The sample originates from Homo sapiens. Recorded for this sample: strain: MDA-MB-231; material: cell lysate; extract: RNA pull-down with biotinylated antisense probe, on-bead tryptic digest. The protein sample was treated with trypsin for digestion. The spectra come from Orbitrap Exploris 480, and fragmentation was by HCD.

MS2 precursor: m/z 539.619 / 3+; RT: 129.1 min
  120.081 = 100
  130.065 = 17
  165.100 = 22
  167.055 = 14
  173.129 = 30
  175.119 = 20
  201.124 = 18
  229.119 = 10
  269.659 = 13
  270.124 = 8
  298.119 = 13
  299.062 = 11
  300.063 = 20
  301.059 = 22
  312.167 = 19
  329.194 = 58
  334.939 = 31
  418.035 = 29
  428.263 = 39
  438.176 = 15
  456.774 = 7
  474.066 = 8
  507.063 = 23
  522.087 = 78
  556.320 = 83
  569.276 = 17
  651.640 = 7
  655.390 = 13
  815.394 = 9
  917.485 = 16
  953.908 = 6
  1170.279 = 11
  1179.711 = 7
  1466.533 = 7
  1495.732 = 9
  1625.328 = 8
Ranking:
- EWASLLDFVQVPGR, probability 0.99
Calculated mass: 1615.8358 Da | Explained intensity: 57% | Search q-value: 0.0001 | Protein match: CST complex subunit CTC1 (CTC1, Q2NKJ3) | Location: 1103-1116 | Taxon: Homo sapiens | Measured neutral mass: 1615.835 Da | Residues whose order the peaks leave open: E1-L6, P12-G13
Peak identities:
  120.081 = 100 = immonium F
  130.065 = 17 = unknown
  165.100 = 22 = y3^2+
  167.055 = 14 = unknown
  173.129 = 30 = int(SL-CO)
  175.119 = 20 = y1
  201.124 = 18 = int(SL)
  229.119 = 10 = int(LD)
  269.659 = 13 = unknown
  270.124 = 8 = unknown
  298.119 = 13 = b2-H2O
  299.062 = 11 = unknown
  300.063 = 20 = unknown
  301.059 = 22 = unknown
  312.167 = 19 = y3-NH3
  329.194 = 58 = y3
  334.939 = 31 = unknown
  418.035 = 29 = unknown
  428.263 = 39 = y4
  438.176 = 15 = unknown
  456.774 = 7 = unknown
  474.066 = 8 = unknown
  507.063 = 23 = unknown
  522.087 = 78 = unknown
  556.320 = 83 = y5
  569.276 = 17 = b5-H2O
  651.640 = 7 = unknown
  655.390 = 13 = y6
  815.394 = 9 = b7
  917.485 = 16 = y8
  953.908 = 6 = unknown
  1170.279 = 11 = unknown
  1179.711 = 7 = unknown
  1466.533 = 7 = unknown
  1495.732 = 9 = unknown
  1625.328 = 8 = unknown